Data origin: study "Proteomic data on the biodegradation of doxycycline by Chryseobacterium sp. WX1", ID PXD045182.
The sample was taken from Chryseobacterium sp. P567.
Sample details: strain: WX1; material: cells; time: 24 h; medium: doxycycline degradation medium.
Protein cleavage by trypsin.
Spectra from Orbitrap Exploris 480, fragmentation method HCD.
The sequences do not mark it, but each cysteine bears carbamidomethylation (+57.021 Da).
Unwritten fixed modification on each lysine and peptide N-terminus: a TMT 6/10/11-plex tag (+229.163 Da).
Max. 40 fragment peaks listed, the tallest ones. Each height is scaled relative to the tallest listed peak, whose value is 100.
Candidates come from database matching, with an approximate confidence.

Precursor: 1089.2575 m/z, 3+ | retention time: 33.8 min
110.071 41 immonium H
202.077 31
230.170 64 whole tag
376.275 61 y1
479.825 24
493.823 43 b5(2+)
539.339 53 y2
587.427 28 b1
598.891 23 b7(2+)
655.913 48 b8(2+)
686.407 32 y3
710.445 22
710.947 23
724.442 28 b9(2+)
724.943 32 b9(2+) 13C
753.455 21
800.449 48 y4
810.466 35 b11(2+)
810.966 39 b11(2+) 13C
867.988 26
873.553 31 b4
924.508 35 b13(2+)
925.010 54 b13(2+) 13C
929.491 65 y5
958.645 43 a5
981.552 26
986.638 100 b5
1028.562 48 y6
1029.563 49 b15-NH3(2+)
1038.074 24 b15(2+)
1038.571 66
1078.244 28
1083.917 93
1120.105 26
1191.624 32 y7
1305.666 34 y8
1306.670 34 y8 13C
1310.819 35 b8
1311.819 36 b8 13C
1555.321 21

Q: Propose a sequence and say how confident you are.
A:
#1 KTQGLPLNHGDNNLNYVENFYK (99%)